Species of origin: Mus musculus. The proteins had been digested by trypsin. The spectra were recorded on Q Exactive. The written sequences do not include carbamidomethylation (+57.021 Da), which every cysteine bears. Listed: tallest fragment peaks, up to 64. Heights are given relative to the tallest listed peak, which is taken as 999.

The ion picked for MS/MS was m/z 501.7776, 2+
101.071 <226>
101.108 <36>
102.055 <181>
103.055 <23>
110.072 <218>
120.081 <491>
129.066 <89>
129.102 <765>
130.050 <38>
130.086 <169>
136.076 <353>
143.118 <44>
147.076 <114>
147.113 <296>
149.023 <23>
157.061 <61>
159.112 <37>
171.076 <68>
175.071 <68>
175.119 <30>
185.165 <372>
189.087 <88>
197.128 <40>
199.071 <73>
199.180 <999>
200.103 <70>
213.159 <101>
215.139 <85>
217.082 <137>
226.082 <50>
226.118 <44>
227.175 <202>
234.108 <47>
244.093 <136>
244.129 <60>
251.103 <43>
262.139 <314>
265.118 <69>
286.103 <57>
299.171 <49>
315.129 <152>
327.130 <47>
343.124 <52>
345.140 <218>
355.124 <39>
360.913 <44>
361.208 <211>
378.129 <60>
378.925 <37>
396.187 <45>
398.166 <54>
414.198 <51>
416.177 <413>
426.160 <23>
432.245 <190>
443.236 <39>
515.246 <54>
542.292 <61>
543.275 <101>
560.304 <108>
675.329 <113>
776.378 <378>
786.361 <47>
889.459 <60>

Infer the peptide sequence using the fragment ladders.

The precursor at m/z 501.7776 with charge 2+ has a neutral mass of 1001.541 Da.

y ladder from the C-terminus, baseline water + proton = 19.018:
y1 147.113: +128.095 = K
y2 262.139: +115.026 = D
y3 361.208: +99.069 = V
y4 432.245: +71.037 = A
y5 560.304: +128.059 = Q
y6 675.329: +115.025 = D
y7 776.378: +101.049 = T
y8 889.459: +113.081 = L/I
From the end of the y ladder to the whole peptide (MH+): 113.09 = L/I

LLTDQAVDK matches; calculated mass 1001.539 Da. These steps cannot tell L from I.

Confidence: 99%
Annotated peaks: {"imm Q": 101.071, "imm K": 101.108, "y(1)-H2O": 129.102, "y(1)-NH3": 130.086, "y(1)": 147.113, "a(2)": 199.180, "b(2)": 227.175, "y(2)-H2O": 244.129, "y(2)": 262.139, "int(QAV)": 299.171, "int(DQA)": 315.129, "int(TDQ-H2O)": 327.130, "int(TDQ)": 345.140, "y(3)": 361.208, "int(DQAV)": 414.198, "int(TDQA)": 416.177, "y(4)": 432.245, "y(5)-H2O": 542.292, "y(5)-NH3": 543.275, "y(5)": 560.304, "y(6)": 675.329, "y(7)": 776.378, "y(8)": 889.459}